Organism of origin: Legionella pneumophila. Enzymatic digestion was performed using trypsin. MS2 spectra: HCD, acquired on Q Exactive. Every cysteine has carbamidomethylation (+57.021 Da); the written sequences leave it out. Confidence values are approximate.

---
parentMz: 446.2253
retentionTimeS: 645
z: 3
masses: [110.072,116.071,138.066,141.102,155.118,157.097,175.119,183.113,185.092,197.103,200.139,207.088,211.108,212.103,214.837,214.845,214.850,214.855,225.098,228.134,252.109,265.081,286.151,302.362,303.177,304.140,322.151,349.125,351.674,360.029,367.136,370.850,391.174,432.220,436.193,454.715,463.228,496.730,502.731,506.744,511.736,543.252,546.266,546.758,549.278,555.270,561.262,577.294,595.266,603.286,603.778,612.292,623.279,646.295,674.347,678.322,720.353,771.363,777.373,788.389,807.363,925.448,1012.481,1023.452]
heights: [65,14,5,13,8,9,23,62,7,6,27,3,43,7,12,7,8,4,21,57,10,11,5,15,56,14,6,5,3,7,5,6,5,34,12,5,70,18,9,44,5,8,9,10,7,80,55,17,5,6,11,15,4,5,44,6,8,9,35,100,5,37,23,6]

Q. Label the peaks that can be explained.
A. 175.119 y(1)+ | 303.177 y(2)+ | 432.220 y(3)+ | 561.262 y(4)+ | 674.347 y(5)+ | 788.389 y(6)+ | 925.448 y(7)+ | 463.228 y(7)++ | 1012.481 y(8)+ | 506.744 y(8)++ | 555.270 y(9)++ | 612.292 y(10)++ | 228.134 b(2)+ | 549.278 b(5)+ | 286.151 y(2)-NH3+ | 543.252 y(4)-H2O+ | 771.363 y(6)-NH3+ | 454.715 y(7)-NH3++ | 546.266 y(9)-H2O++ | 546.758 y(9)-NH3++ | 603.286 y(10)-H2O++ | 603.778 y(10)-NH3++ | 211.108 b(2)-NH3+ | 646.295 b(6)-NH3+ | 200.139 a(2)+ | 157.097 internal-PS-CO | 185.092 internal-PS | 197.103 internal-SH-CO | 207.088 internal-SH-H2O | 212.103 internal-NP | 225.098 internal-SH | 252.109 internal-HN | 304.140 internal-PSH-H2O | 322.151 internal-PSH | 436.193 internal-NPSH | 678.322 internal-PSHNLE | 110.072 Imm-H

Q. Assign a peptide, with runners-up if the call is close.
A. INPSHNLEEQR, near certain, 99%